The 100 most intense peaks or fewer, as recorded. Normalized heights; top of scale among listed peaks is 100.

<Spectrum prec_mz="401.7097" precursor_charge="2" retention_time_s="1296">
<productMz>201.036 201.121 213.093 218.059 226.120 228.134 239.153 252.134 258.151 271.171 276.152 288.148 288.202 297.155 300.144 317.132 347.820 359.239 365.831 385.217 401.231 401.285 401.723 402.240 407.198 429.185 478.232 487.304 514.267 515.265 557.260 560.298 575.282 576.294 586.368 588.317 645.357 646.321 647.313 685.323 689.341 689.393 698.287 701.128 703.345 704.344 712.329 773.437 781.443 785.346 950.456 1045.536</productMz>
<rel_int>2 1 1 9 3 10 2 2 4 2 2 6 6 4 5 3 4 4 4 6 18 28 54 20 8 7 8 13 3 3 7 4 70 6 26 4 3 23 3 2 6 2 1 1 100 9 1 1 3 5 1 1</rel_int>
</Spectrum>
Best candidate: VGAPAMEK
Est. probability: 99%
Mods: none | Formula: C34H59N9O11S | Explained intensity: 47% | Cleavages seen: 6 of 7 | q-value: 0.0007 | Precursor neutral mass: 801.405 Da
Fragment assignments: 703.345 (y7+) | 575.282 (y5+) | 646.321 (y6+) | 228.134 (b3+) | 704.344 (y7+ iso1) | 407.198 (y3+) | 478.232 (y4+) | 288.148 (y5++) | 297.155 (int GAPA) | 226.120 (int GAP) | 276.152 (y2+) | 685.323 (y7-H2O+)

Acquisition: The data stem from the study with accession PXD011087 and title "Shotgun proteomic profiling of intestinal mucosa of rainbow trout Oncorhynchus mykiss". Sample species: Oncorhynchus mykiss. Posterior intestinal mucosa scraped, pooled from 3 fish, lysed in urea/thiourea/CHAPS buffer, FASP digestion with trypsin/Lys-C, iRT peptides spiked; microflow C18 LC on TripleTOF 5600+, information-dependent acquisition (Top-40) for library, SWATH for quantification. Conditions of this sample: material: posterior intestinal mucosa; treatment: Yersinia ruckeri biotype 2 (A7959-11) bath exposure; time: 3 days post exposure; extract: FASP tryptic digest. Cleavage enzyme: trypsin. MS used: TripleTOF 5600.